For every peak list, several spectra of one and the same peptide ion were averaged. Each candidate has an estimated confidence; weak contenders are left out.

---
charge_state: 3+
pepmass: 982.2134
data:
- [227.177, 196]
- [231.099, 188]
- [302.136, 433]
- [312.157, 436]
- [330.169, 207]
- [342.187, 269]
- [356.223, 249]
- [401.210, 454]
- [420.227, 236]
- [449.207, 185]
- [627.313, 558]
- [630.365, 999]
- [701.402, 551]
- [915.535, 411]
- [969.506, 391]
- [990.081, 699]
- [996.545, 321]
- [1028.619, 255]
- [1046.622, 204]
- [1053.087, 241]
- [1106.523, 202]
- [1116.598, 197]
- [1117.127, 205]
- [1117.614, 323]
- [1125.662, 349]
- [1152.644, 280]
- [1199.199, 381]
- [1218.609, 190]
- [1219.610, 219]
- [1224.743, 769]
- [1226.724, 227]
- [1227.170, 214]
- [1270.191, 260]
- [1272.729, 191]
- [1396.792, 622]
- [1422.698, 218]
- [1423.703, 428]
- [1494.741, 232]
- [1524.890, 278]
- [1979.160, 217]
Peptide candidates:
1) VTEAFFSALPLMLKGDPVITIAPLSWK (0.99)
Molecular formula: C141H222N30O36S | Calculated mass: 2943.6184 Da | Bond coverage: 14 of 26 | Protein: Protein YdgA (ydgA, P77804)
Marked peaks: int. TE at 231.099 | int. TEA at 302.136 | b3-H2O at 312.157 | b3 at 330.169 | int. PLM at 342.187 | b4 at 401.210 | y3 at 420.227 | int. TEAF at 449.207 | y5 at 630.365 | y6 at 701.402 | y8 at 915.535 | y18^2 at 990.081 | y9 at 1028.619 | y19^2 at 1046.622 | y21^2 at 1125.662 | y22^2 at 1199.199 | y11 at 1224.743 | y23^2 at 1272.729 | y13 at 1396.792 | y14 at 1524.890 | y18 at 1979.160

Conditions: Taxon: Escherichia coli. Fragmented using HCD.